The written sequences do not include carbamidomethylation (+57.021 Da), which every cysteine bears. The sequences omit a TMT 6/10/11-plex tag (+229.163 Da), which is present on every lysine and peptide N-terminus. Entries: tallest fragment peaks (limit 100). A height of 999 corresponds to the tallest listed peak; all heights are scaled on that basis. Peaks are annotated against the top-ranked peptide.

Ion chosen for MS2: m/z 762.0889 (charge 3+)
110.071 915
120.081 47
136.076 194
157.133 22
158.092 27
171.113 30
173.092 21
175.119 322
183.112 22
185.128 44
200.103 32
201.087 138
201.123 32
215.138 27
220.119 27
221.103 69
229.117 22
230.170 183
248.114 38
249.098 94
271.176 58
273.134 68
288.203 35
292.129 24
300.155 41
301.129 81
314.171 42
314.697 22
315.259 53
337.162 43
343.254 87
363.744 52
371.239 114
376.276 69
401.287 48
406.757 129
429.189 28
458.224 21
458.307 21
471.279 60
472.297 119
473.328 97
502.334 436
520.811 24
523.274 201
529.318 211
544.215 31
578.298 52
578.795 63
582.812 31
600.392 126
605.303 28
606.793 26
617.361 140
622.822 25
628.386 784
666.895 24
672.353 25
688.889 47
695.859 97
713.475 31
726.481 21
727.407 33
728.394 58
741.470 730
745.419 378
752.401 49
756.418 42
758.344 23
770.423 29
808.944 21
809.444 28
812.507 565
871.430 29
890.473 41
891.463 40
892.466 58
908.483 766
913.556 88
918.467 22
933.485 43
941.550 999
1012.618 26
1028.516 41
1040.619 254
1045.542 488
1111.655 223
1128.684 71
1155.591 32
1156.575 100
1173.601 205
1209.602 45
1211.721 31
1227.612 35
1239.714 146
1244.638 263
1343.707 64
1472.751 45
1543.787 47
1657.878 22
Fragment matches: 110.07 is Imm-H | 136.08 is Imm-Y | 157.13 is int LA-CO | 158.09 is y1-NH3 | 171.11 is int VA | 173.09 is int AE-CO | 175.12 is y1 | 185.13 is int LA | 200.10 is int AQ | 201.09 is int AE | 201.12 is int EV-CO | 215.14 is int TL | 229.12 is int EV | 230.17 is intact tag | 271.18 is y2-NH3 | 273.13 is int HY-CO | 288.20 is y2 | 292.13 is int YQ | 300.16 is int AEV | 301.13 is int HY | 314.17 is int LAE | 315.26 is a1 | 337.16 is int AQH | 343.25 is b1 | 401.29 is y3 | 429.19 is int QHY | 458.22 is int QDTL | 472.30 is b2 | 502.33 is y4 | 523.27 is y8 2+ | 529.32 is b3 | 544.22 is int HYQD | 578.30 is y9-H2O 2+ | 578.80 is y9-NH3 2+ | 600.39 is a4 | 617.36 is y5 | 622.82 is y10 2+ | 628.39 is b4 | 672.35 is y11 2+ | 688.89 is b11 2+ | 713.48 is a5 | 727.41 is y6-H2O | 728.39 is y6-NH3 | 741.47 is b5 | 745.42 is y6 | 756.42 is precursor-NH3 3+ | 770.42 is b12 2+ | 812.51 is b6 | 890.47 is y7-H2O | 891.46 is y7-NH3 | 908.48 is y7 | 913.56 is a7 | 933.49 is b15-H2O 2+ | 941.55 is b7 | 1012.62 is a8 | 1028.52 is y8-NH3 | 1040.62 is b8 | 1045.54 is y8 | 1111.66 is b9 | 1155.59 is y9-H2O | 1156.58 is y9-NH3 | 1173.60 is y9 | 1211.72 is a10 | 1227.61 is y10-NH3 | 1239.71 is b10 | 1244.64 is y10 | 1343.71 is y11 | 1472.75 is y12 | 1543.79 is y13
Likeliest peptide: LEGVLAEVAQHYQDTLIR (prob. 99%)
Chemical formula: C99[13C]4H167N26[15N]O31; Calculated monoisotopic mass: 2283.2426 Da; Mass error: +1.0 ppm; Matched intensity: 88%; Cleavages seen: 17 of 17; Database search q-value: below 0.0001; Protein match: Ras GTPase-activating-like protein IQGAP1 (Iqgap1, Q9JKF1); Residues: 568-585; Stretches of unproven order: none

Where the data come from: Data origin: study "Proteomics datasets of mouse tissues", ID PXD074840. Sample species: Mus musculus. Recorded for this sample: strain: C57BL/6N; sex: male and female mixed in TMT set. Digestion was done with trypsin. Measured on Orbitrap Exploris 240 (HCD).